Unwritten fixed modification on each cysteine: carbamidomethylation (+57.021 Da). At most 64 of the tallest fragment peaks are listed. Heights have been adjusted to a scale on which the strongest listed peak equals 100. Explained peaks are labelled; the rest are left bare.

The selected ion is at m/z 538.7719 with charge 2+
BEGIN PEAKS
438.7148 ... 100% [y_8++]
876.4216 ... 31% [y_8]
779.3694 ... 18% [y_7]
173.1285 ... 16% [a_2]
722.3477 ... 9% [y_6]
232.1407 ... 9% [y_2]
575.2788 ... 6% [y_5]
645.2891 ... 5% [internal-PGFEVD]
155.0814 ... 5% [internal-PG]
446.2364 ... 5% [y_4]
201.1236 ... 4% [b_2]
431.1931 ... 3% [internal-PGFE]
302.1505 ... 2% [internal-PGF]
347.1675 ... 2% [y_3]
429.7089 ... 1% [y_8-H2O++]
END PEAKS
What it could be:
  SIPGFEVDGR [99%]
Modifications: none; Formula: C47H73N13O16; Calculated monoisotopic mass: 1075.5298 Da; Intensity explained: 100%; Bond coverage: 7 of 9; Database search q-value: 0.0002; Source protein: Dihydrolipoyl dehydrogenase (lpdG, A0A0D8FY79); Location: 148-157; Taxon: Ferrimicrobium acidiphilum

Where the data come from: The specimen is from Ferrimicrobium acidiphilum DSM 19497. Recorded for this sample: strain: DSM 19497; material: cells. The peptides come from proteins digested with trypsin. Measured on Orbitrap Fusion (HCD).